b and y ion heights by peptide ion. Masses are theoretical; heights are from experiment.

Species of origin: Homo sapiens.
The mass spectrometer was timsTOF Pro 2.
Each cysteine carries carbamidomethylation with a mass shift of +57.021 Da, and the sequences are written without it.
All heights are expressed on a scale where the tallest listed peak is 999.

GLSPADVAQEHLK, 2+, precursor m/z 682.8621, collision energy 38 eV
397.256	689	y3
526.298	879	y4
640.330	353	b7
654.357	525	y5
725.394	379	y6
824.462	939	y7
939.489	388	y8
1010.527	775	y9
1107.579	827	y10
1194.611	999	y11

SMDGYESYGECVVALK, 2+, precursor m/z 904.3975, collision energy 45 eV
331.234	880	y3
334.107	999	b3
391.128	832	b4
430.302	563	y4
529.371	832	y5
554.192	290	b5
683.234	361	b6
689.401	269	y6
770.266	462	b7
818.444	251	y7
875.466	805	y8
933.329	238	b8
1038.529	678	y9
1119.394	40	b10
1125.561	550	y10
1254.604	709	y11
1279.424	422	b11
1417.667	40	y12
1548.598	40	b14

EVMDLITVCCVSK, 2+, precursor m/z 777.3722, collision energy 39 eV
360.159	999	b3
475.186	518	b4
493.244	530	y4
588.270	518	b5
653.275	993	y5
701.354	162	b6
752.343	554	y6
802.401	271	b7
853.391	993	y7
966.475	626	y8
1079.559	451	y9
1194.586	301	y10
1325.626	126	y11

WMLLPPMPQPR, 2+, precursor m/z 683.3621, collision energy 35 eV
272.172	807	y2
318.127	848	b2
431.211	465	b3
544.295	547	b4
725.376	479	y6
822.429	999	y7
935.513	404	y8

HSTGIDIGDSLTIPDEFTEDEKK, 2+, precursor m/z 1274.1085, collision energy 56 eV
404.250	442	y3
496.251	603	b5
611.278	999	b6
749.368	121	y6
896.411	630	b9
896.436	208	y7
1197.575	409	b12
1237.558	261	y10
1310.659	691	b13

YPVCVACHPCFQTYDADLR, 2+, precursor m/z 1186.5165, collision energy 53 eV
288.203	999	y2
474.267	359	y4
520.222	549	b4
850.359	801	b7
1288.563	564	y10

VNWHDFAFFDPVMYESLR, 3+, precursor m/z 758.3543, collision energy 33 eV
497.755	999	y8^2
504.278	689	y4
555.268	575	y9^2
640.280	900	b10^2
667.341	848	y5
738.341	818	b12^2
798.381	545	y6
799.352	620	b6
994.503	401	y8
1164.526	507	b9

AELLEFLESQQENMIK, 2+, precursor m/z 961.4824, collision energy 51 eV
314.171	999	b3
505.280	679	y4
556.298	793	b5
634.323	595	y5
703.366	648	b6
977.472	465	y8
1106.515	579	y9
1219.599	168	y10
1366.667	381	y11
1495.710	549	y12

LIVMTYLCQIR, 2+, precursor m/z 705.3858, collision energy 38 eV
326.244	999	b3
416.262	356	y3
558.332	743	b5
576.292	999	y4
689.376	736	y5
834.479	70	b7
852.440	596	y6
953.487	581	y7
1084.528	643	y8

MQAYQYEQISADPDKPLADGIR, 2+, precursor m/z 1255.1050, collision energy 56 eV
345.224	999	y3
460.251	709	y4
494.207	565	b4
531.289	550	y5
622.265	195	b5
741.425	507	y7
785.329	695	b6
869.520	739	y8
914.371	622	b7
1042.430	333	b8
1081.600	536	y10
1155.514	514	b9
1196.627	753	y11
1242.546	434	b10
1267.664	80	y12
1354.696	290	y13
1428.610	355	b12
1467.780	246	y14